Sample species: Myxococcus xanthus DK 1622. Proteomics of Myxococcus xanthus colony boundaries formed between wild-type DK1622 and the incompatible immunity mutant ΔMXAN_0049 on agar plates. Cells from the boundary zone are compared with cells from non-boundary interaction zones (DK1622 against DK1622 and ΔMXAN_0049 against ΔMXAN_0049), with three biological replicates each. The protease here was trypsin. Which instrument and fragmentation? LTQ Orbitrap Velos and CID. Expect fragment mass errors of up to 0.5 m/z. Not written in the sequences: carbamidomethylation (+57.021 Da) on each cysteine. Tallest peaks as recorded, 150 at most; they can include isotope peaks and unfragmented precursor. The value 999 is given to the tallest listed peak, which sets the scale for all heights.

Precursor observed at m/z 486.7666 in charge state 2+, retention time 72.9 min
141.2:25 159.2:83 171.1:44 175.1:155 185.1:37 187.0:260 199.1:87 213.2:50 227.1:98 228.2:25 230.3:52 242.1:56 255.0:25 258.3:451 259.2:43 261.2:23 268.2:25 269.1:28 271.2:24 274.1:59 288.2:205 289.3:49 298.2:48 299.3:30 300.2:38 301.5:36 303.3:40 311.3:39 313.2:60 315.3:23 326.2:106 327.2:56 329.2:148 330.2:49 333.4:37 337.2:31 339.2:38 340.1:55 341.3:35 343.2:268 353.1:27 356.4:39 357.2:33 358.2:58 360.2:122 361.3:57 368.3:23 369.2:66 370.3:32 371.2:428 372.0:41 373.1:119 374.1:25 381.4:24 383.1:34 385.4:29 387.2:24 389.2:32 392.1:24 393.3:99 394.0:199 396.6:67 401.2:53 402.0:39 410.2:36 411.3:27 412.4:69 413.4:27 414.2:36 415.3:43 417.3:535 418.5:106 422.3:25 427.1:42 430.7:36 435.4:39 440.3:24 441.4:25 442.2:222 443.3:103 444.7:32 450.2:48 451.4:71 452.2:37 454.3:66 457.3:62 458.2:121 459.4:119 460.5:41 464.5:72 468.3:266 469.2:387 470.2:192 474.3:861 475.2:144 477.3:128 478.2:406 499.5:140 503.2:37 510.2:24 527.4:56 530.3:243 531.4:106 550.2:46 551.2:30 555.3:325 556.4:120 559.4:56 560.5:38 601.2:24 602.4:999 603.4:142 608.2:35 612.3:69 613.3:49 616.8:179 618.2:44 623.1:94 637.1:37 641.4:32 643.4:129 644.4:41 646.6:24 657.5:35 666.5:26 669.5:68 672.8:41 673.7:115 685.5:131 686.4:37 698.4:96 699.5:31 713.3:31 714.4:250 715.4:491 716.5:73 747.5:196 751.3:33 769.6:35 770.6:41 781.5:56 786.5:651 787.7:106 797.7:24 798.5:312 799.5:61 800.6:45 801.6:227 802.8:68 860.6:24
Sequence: GEALQWLR
Confidence: very strong
Lower-ranked matches: nothing close
Modifications: none | Theoretical neutral mass: 971.5189 Da | Precursor error: -0.2 ppm | Matched intensity: 41% | Cleavages seen: 7 of 7 | Protein match: STAS/SEC14 domain-containing protein (MXAN_6351, Q1CYP8) | Organism: Myxococcus xanthus | Neutral mass: 971.519 Da | Order not fixed by the main ion series: none
Peak identities:
175.1	y1
187.0	b2
258.3	b3
288.2	y2
343.2	a4
371.2	b4
372.0	b4 iso1
394.0	y6^2
458.2	y7^2
474.3	y3
475.2	y3 iso1
478.2	precursor-18^2
602.4	y4
603.4	y4 iso1
698.4	y5-17
699.5	y5-17 iso1
715.4	y5
716.5	y5 iso1
786.5	y6
798.5	b7
799.5	b7 iso1